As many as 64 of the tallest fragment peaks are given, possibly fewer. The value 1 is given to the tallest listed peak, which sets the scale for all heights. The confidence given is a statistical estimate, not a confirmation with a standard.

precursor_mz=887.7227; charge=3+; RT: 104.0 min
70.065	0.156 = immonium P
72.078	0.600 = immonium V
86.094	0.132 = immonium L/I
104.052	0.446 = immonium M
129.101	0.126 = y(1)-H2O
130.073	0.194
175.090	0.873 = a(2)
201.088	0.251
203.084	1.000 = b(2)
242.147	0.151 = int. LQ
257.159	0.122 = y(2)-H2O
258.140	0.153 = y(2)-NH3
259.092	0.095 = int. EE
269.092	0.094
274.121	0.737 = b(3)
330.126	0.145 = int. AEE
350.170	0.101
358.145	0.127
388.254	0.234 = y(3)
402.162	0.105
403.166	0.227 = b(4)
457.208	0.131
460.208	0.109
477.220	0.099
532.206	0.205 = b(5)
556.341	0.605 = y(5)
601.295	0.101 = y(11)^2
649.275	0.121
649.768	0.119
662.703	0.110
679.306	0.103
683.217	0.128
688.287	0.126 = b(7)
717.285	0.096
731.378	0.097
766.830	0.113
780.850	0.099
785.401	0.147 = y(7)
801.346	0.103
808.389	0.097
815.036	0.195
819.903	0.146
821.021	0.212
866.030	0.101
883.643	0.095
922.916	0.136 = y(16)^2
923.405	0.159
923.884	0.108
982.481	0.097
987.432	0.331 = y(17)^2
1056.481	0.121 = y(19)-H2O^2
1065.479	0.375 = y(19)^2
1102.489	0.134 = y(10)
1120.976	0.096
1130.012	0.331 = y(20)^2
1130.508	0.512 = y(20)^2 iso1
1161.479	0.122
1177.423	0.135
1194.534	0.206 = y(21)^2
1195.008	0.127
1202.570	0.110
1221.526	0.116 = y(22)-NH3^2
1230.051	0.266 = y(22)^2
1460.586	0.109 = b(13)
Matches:
- MAAEEGVEMLVDYVDSDNDPALQK plus a sodium ion in place of a proton (+21.982 Da), site not determined [0.40]
- none of these [0.60]
Measured neutral mass: 2660.146 Da

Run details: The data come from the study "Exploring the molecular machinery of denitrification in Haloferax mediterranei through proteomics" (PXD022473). The analysed material came from Haloferax mediterranei ATCC 33500. Sample details: strain: R-4 (ATCC 33500); material: membrane fraction (detergent micelles); genotype: wild type; treatment: anaerobic with 50 mM nitrate (denitrifying); time: 6 days anaerobic incubation; medium: 20% salt water with 0.5% yeast extract; extract: Triton X-100 solubilised membrane proteins; method: reversed-phase peptide LC, positive ESI QTOF, Auto MS/MS. The digest was prepared with trypsin. The technique used to fragment the peptides was CID.